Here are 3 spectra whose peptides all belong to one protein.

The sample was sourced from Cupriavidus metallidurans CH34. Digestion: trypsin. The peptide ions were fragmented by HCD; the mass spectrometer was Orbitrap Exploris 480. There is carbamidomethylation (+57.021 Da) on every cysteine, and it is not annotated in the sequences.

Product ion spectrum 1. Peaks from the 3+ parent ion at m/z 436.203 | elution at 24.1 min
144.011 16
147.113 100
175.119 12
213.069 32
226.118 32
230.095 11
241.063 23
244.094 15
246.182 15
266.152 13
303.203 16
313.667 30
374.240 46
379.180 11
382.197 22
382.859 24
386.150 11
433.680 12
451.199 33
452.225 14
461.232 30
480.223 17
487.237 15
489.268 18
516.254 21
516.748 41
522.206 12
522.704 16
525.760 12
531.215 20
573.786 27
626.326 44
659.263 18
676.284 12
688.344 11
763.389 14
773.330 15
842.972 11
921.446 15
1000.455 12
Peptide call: CPQSAHHDAGVK
Posterior probability: 99%
Other candidates: nothing close
Matched peaks: 147.113: y1; 226.118: internal PQ; 230.095: a2; 244.094: internal DAG; 246.182: y2; 303.203: y3; 313.667: y6^2; 374.240: y4; 382.197: y7^2; 382.859: y11^3; 386.150: b3; 452.225: y9-H2O^2; 461.232: y9^2; 489.268: y5; 516.254: y10-H2O^2; 516.748: y10-NH3^2; 522.206: b10-H2O^2; 522.704: b10-NH3^2; 531.215: b10^2; 573.786: y11^2; 626.326: y6; 763.389: y7; 921.446: y9

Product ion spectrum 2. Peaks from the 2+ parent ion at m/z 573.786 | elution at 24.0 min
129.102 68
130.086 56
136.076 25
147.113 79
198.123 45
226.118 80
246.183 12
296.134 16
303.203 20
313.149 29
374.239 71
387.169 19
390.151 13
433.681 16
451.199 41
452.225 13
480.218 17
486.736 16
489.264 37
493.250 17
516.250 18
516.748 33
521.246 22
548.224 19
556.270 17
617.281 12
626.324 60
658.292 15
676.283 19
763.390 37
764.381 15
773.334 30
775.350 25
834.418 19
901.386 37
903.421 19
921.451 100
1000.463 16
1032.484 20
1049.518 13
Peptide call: PQSAHHDAGVK
Posterior probability: 99%
Other candidates: nothing close
Matched peaks: 129.102: y1-H2O; 130.086: y1-NH3; 147.113: y1; 198.123: a2; 226.118: b2; 246.183: y2; 296.134: internal SAH; 303.203: y3; 313.149: b3; 374.239: y4; 387.169: b7^2; 390.151: internal HHD; 451.199: b9^2; 452.225: y9-H2O^2; 489.264: y5; 493.250: a5; 516.250: y10-H2O^2; 516.748: y10-NH3^2; 521.246: b5; 626.324: y6; 763.390: y7; 773.334: b7; 834.418: y8; 901.386: b9; 921.451: y9; 1000.463: b10; 1032.484: y10-NH3; 1049.518: y10

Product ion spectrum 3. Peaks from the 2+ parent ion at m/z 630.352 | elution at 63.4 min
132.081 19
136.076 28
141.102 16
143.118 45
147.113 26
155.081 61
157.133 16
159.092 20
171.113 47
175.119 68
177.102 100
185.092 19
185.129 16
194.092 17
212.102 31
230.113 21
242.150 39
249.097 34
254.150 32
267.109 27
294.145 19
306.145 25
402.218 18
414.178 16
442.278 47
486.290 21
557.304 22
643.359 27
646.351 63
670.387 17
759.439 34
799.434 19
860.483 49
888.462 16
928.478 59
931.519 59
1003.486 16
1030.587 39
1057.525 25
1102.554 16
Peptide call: QTVATISAEALR
Posterior probability: 99%
Other candidates: nothing close
Matched peaks: 175.119: y1; 212.102: b2-H2O; 230.113: b2; 646.351: y6; 759.439: y7; 860.483: y8; 931.519: y9; 1030.587: y10

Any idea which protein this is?
Biotin synthase (bioB, Q1LS73).

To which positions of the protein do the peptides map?
QTVATISAEALR (7-18), CPQSAHHDAGVK (88-99), PQSAHHDAGVK (89-99).

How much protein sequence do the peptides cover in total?
Sequence coverage: 24/345 residues, 7%.